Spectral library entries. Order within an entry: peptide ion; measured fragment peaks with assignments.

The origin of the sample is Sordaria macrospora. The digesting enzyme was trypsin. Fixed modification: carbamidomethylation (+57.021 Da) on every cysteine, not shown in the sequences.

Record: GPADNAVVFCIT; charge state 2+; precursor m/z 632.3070
102.06	103	y1-H2O
120.07	389	y1
120.08	999	F immonium
133.04	777	C(cam) immonium
155.08	128	b2
165.10	349	?
175.12	123	?
217.10	222	?
226.12	105	b3
233.15	376	y2
246.13	502	internal-CI-CO
247.14	103	internal-VF
274.12	263	internal-CI
284.13	163	internal-PAD
285.16	149	internal-NAV
308.11	556	internal-FC
316.16	347	?
330.18	100	?
341.15	306	b4
375.17	134	y3-H2O
393.18	214	y3
407.17	337	internal-VFC
421.19	113	internal-FCI
438.16	120	b5-NH3
455.19	103	b5
469.20	134	internal-PADNA
509.20	269	b6-NH3
526.22	194	b6
580.27	269	?
590.26	159	?
595.25	154	?
607.29	96	b7-H2O
608.27	649	b7-NH3
625.29	383	b7
694.31	124	?
707.34	360	b8-NH3
724.36	724	b8
854.41	154	b9-NH3
871.43	188	b9
1031.45	115	b10
ID confidence: secure

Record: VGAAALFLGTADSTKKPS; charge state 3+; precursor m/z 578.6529
120.08	317	?
129.10	395	a2
136.08	209	?
143.08	119	internal-AA
157.10	769	b2
173.13	130	?
183.11	226	?
200.10	278	internal-GAA
203.10	781	y2
214.12	146	internal-AAA
228.13	522	b3
233.16	366	internal-LF-CO
256.17	148	internal-AAL
261.16	228	internal-LF
271.14	463	internal-GAAA
271.17	144	a4
299.17	130	b4
301.81	207	?
331.20	190	y3
356.23	139	?
384.22	180	?
496.26	141	y10 2+
531.29	134	?
626.33	188	y12 2+
647.37	130	y6
663.38	299	?
679.35	113	?
682.87	116	y13 2+
762.39	159	y7
789.41	520	?
833.43	139	y8
902.49	236	?
934.49	183	y9
973.49	151	y10-H2O
991.51	999	y10
1049.56	274	?
1104.59	454	y11
1162.63	117	?
1233.66	142	y12-H2O
1251.66	443	y12
ID confidence: secure

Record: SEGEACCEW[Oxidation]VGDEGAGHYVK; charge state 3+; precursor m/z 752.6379
159.09	74	W immonium
171.08	100	?
175.09	107	?
187.07	96	internal-EG
189.09	398	a2
217.08	289	b2
258.11	78	internal-GEA
274.10	126	b3
321.07	50	internal-CC
359.10	49	?
385.14	52	b4-H2O
403.15	63	b4
409.24	86	y3
450.11	54	internal-CCE
456.18	56	?
492.15	82	internal-CEW[Oxidation]
546.30	51	y4
603.33	126	y5
624.23	51	?
634.21	59	b6
652.18	61	?
658.31	90	y12-H2O 2+
709.35	65	?
731.38	245	y7
787.30	89	?
842.42	71	y8-H2O
860.43	236	y8
886.37	125	?
923.29	63	b8
975.45	143	y9
1014.46	70	y10-H2O
1032.47	999	y10
1131.54	358	y11
1163.53	72	?
1276.63	89	?
1277.62	63	?
1315.60	168	y12-H2O
1316.57	51	?
1333.60	58	?
1462.64	62	?
ID confidence: probable

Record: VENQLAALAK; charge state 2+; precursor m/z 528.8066
86.10	68	L/I immonium
87.06	66	N immonium
102.06	119	E immonium
129.10	91	y1-H2O
130.09	61	y1-NH3
132.08	102	?
147.11	171	y1
167.08	72	?
183.11	57	?
187.14	51	?
200.14	40	y2-H2O
201.12	999	a2
218.15	262	y2
226.08	141	?
229.12	581	b2
243.11	223	internal-NQ
256.17	117	internal-LAA
327.20	56	internal-AALA
331.23	176	y3
343.16	67	b3
354.14	92	?
356.19	92	internal-NQL
360.19	59	?
397.23	39	?
402.27	263	y4
427.23	78	internal-NQLA
471.22	60	b4
473.31	530	y5
481.24	65	?
498.27	96	?
586.39	449	y6
594.33	54	?
697.42	95	y7-NH3
714.45	118	y7
811.47	101	y8-NH3
828.49	655	y8
939.52	48	y9-H2O
940.50	59	?
957.54	150	y9
968.50	59	?
ID confidence: secure

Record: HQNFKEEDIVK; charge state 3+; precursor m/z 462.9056
102.05	55	E immonium
110.07	675	H immonium
120.08	160	F immonium
129.10	999	y1-H2O
130.09	545	y1-NH3
147.11	591	y1
155.09	101	?
197.01	75	?
201.12	70	?
246.18	240	y2
248.11	40	b2-H2O
249.10	77	b2-NH3
266.13	280	b2
356.11	85	internal-EED-H2O
358.16	66	internal-EDI
359.27	71	y3
362.16	143	b3-H2O
374.12	75	internal-EED
380.17	177	b3
383.69	87	b6-H2O 2+
392.69	38	b6 2+
441.20	65	?
457.21	186	b7 2+
474.29	47	y4
487.20	53	internal-EEDI
499.24	145	a4
527.24	377	b4
544.26	156	?
571.27	96	b9 2+
603.34	163	y5
606.81	57	?
616.31	54	y10-H2O 2+
655.33	63	b5
714.36	96	y6-H2O
732.38	393	y6
860.46	39	y7
1010.44	129	b8-H2O
1028.44	894	b8
1113.53	348	?
1386.70	691	precursor
ID confidence: secure

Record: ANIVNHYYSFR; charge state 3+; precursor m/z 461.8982
110.07	252	H immonium
120.08	253	F immonium
136.08	173	Y immonium
141.07	241	?
158.09	102	a2
169.06	235	b2-NH3
175.12	157	y1
185.16	99	internal-IV-CO
186.09	532	b2
200.14	161	internal-NI-CO
203.12	51	?
213.16	52	internal-IV
228.13	70	internal-NI
233.16	218	?
235.08	144	?
252.11	210	internal-NH
254.15	325	?
261.16	52	?
351.18	78	internal-VNH
353.22	168	?
409.22	195	y3
415.17	56	internal-NHY
441.70	53	?
467.69	116	?
476.20	65	?
476.70	150	?
485.21	151	y7-NH3 2+
525.74	75	?
534.75	162	y8-NH3 2+
572.28	588	y4
591.30	102	?
644.35	61	?
648.30	107	?
662.35	354	?
735.34	999	y5
775.42	62	?
872.41	813	y6
986.45	830	y7
1085.50	394	?
1198.60	220	y9
ID confidence: secure